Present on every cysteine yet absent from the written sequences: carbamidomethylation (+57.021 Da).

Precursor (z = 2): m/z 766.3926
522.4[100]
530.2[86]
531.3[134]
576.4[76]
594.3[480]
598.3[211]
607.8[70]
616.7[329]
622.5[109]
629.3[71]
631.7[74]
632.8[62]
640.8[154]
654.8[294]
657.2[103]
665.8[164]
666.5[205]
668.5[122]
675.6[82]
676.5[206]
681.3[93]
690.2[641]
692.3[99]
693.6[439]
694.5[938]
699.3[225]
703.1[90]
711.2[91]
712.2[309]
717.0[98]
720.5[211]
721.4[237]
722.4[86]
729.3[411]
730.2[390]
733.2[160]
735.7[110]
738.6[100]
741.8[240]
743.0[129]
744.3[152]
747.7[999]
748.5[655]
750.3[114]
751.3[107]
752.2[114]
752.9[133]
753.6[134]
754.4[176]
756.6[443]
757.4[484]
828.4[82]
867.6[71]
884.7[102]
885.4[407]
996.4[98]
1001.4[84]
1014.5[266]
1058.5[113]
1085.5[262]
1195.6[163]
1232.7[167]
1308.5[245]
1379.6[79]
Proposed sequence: VTVFAEGCHGHLAK[Label:13C(6)] - 99%
Intensity explained: 30%
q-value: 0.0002
Neutral mass: 1530.771 Da
What each peak is:
| m/z | ion |
|---|---|
| 690.2 | b13++ |
| 757.4 | prec-H2O++ |
| 885.4 | y8 |
| 616.7 | y11++ |
| 1014.5 | y9 |
| 1085.5 | y10 |
| 1308.5 | b12 |
| 666.5 | y12++ |
| 1232.7 | y11 |
| 1195.6 | b11 |
| 531.3 | y5 |
| 668.5 | y6 |
| 1058.5 | b10 |
| 717.0 | y13++ |
| 996.4 | y9-H2O |
| 1001.4 | b9 |
| 828.4 | y7 |
| 1379.6 | b13 |
| 629.3 | b6-H2O |
| 607.8 | y11-H2O++ |

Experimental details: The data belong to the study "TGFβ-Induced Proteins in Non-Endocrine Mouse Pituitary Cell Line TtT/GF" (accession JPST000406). Sample species: Mus musculus. Conditions of this sample: strain: TtT/GF; material: cultured cells; silac mix: vehicle (light) and TGFβ (heavy); fraction: fraction 16. Peptides were produced with trypsin as the protease. Mass spectrometer: LTQ Orbitrap. Fragment tolerance: 0.5 m/z.